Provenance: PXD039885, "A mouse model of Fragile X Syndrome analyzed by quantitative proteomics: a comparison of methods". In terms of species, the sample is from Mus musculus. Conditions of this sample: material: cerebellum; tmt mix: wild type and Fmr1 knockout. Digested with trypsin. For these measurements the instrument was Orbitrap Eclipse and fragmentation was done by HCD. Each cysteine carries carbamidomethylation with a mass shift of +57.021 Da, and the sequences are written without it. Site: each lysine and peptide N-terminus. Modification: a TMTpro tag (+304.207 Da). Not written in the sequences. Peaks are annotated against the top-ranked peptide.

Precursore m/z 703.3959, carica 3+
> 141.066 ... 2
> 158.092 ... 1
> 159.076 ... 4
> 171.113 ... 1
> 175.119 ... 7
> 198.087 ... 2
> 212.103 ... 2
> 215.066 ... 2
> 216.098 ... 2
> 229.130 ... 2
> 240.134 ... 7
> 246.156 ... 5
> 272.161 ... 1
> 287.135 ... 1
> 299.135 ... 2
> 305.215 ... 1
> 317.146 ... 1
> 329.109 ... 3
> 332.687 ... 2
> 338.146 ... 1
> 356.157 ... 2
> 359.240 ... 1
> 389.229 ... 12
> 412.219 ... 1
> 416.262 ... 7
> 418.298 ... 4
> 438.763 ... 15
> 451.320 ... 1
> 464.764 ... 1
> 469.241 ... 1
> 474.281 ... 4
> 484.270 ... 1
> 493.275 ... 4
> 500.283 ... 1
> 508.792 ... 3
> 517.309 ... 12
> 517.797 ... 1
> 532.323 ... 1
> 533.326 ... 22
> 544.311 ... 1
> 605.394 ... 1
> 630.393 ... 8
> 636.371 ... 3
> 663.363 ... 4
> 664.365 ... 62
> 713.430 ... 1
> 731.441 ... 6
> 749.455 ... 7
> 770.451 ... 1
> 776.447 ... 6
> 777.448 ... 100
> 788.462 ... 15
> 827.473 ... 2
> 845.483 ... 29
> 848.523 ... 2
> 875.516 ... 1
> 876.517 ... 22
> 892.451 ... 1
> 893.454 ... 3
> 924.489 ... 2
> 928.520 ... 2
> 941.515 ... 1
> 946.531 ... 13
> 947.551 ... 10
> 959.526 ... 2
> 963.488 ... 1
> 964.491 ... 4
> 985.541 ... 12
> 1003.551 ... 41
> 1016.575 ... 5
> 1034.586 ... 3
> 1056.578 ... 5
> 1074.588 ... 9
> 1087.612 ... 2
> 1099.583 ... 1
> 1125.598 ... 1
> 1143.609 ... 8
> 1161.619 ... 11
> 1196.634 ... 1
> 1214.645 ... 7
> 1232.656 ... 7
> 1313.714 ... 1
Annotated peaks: 141.066 -> int AS-H2O, 158.092 -> y1-NH3, 159.076 -> int AS, 171.113 -> int VA, 175.119 -> y1, 198.087 -> int SAG-H2O, 216.098 -> int SAG, 229.130 -> y2-NH3, 246.156 -> y2, 272.161 -> int GTI, 287.135 -> int ASAG, 305.215 -> intact tag, 317.146 -> int SAGT, 359.240 -> y3, 416.262 -> y4, 418.298 -> b1, 464.764 -> y10-H2O^2+, 493.275 -> y11-H2O^2+, 500.283 -> y5-NH3, 517.309 -> y5, 533.326 -> b2, 630.393 -> y6, 636.371 -> a3, 664.365 -> b3, 713.430 -> y7-H2O, 731.441 -> y7, 749.455 -> a4, 770.451 -> y8-H2O, 777.448 -> b4, 788.462 -> y8, 827.473 -> y9-H2O, 845.483 -> y9, 848.523 -> a5, 876.517 -> b5, 928.520 -> y10-H2O, 946.531 -> y10, 947.551 -> b6, 985.541 -> y11-H2O, 1003.551 -> y11, 1016.575 -> b7-H2O, 1034.586 -> b7, 1056.578 -> y12-H2O, 1074.588 -> y12, 1087.612 -> b8-H2O, 1143.609 -> y13-H2O, 1161.619 -> y13, 1214.645 -> y14-H2O, 1232.656 -> y14, 1313.714 -> y15-H2O
Suggested sequence: LDMLVASAGTGGTITGIAR
P(correct): 99%
Competing matches: none close
Molecular formula: C84[13C]7H159N23[15N]2O29S; Monoisotopic mass: 2107.1632 Da; Mass error: +1.3 ppm; Intensity explained: 84%; Backbone bonds with an ion: 18 of 18; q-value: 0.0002; Protein match: Cystathionine beta-synthase (Cbs, Q91WT9); Protein positions: 245-263; Organism: Mus musculus; Observed mass: 2107.166 Da; Residues whose order the peaks leave open: none